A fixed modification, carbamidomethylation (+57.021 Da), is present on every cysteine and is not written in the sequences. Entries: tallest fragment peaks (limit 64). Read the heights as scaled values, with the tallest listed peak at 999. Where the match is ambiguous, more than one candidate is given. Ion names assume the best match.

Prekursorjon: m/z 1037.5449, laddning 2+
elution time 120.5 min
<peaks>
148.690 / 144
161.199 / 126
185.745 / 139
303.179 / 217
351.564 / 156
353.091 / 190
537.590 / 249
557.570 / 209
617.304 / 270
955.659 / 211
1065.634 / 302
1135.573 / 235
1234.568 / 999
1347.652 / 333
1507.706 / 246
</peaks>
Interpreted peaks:
303.179 y3
617.304 y7
1234.568 y13
1347.652 y14
Peptide call: ALLLTNTLGCGVLMAAGDGAR
Confidence in the match: uncertain, 60%
Neutral mass: 2073.075 Da

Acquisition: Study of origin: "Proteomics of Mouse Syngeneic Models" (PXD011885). The sample is from Mus musculus. Recorded for this sample: strain: EMT6; tumor type: breast cancer; extract: membrane-enriched fraction. The enzyme used for digestion was trypsin. The fragmentation method was HCD, and the measurements were made on Q Exactive.